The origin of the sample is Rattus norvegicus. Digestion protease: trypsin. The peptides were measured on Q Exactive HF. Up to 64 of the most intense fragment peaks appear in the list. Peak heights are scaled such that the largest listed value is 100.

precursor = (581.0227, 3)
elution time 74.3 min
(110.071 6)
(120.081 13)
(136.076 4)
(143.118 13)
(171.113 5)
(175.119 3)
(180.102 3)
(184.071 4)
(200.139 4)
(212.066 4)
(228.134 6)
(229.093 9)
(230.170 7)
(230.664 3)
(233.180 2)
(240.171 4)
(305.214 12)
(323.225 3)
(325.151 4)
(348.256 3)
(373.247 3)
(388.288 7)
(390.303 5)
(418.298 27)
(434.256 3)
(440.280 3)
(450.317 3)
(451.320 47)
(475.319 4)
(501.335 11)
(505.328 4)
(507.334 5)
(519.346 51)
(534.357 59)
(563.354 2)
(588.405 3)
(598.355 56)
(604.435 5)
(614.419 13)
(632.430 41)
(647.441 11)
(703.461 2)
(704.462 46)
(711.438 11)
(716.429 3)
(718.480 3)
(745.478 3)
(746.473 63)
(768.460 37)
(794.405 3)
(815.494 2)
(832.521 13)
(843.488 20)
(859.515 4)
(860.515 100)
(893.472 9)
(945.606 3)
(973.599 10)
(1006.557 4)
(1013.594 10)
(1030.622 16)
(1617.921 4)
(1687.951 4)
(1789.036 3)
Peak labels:
451.320  y1 +K[TMTpro]
598.355  y2 +M[Oxidation]
711.438  y3 +I
768.460  y4 +G
418.298  b1 +[TMTpro]-L
519.346  b2 +T
632.430  b3 +I
746.473  b4 +N
860.515  b5 +N
973.599  b6 +I
1030.622  b7 +G
534.357  y2-CH4SO
647.441  y3-CH4SO
704.462  y4-CH4SO
501.335  b2-H2O
614.419  b3-H2O
843.488  b5-NH3
1013.594  b7-NH3
390.303  a1
604.435  a3
718.480  a4
832.521  a5
945.606  a6
143.118  internal IG-CO
171.113  internal IG
200.139  internal IN-CO
228.134  internal IN
229.093  internal NN
305.214  tag ion
Likeliest peptide: [TMTpro]-LTINNIGIM[Oxidation]K[TMTpro]
Match probability: 99%
Mods: a TMTpro tag on the N-terminus, oxidation on M9 and a TMTpro tag on K10 | Matched intensity: 84% | From protein: Dynamin-1 (Dnm1, P21575) | Position in protein: 526-535 | Neutral mass: 1740.046 Da | Stretches of unproven order: none